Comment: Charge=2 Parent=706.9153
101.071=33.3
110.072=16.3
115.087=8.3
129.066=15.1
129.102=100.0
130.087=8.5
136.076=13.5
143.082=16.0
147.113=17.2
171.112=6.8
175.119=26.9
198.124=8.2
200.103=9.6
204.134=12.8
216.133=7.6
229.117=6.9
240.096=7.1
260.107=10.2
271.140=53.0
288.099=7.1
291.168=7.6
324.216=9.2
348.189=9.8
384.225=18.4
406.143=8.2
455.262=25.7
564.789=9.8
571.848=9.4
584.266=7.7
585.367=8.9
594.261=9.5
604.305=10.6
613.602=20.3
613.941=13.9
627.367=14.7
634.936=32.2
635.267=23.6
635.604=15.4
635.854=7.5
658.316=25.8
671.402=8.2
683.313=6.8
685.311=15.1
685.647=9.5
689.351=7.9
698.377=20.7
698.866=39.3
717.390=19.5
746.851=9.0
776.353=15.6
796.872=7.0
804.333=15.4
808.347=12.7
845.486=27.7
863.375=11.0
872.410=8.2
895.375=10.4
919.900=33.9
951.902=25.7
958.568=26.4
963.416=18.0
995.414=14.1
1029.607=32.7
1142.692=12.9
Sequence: AAQLAIKIQQGSGK
Probability: 0.99
PTMs: none | Elemental formula: C61H109N19O19 | Calculated monoisotopic mass: 1411.8147 Da | Precursor error: +0.9 ppm | Backbone bonds with an ion: 12 of 13 | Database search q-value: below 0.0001 | From protein: Serine hydroxymethyltransferase (SHMT2, D8LFD6) | Position in protein: 412-425 | Protein's organism: Ectocarpus siliculosus | Observed mass: 1411.816 Da
Assignments: y_1 147.113 | y_2 204.134 | y_3 291.168 | y_4 348.189 | y_6 604.305 | y_7 717.390 | y_8 845.486 | y_9 958.568 | y_10 1029.607 | y_11 1142.692 | y_11 2+ 571.848 | y_13 2+ 671.402 | b_2 143.082 | b_3 271.140 | b_4 384.225 | b_5 455.262 | y_1-H2O 129.102 | y_1-NH3 130.087 | y_12-NH3 2+ 627.367 | a_2 115.087 | immonium Q 101.071

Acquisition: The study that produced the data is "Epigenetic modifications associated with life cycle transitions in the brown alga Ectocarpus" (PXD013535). Source species: Ectocarpus siliculosus. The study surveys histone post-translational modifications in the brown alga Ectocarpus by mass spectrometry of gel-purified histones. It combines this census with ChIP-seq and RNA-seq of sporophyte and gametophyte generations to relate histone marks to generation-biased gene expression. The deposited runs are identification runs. The sample: strain: Ec32; material: histones from isolated nuclei; extract: acid-extracted histones, SDS-PAGE gel band, protease digest. The digesting enzyme was trypsin. Spectra were recorded on Q Exactive HF-X using HCD fragmentation.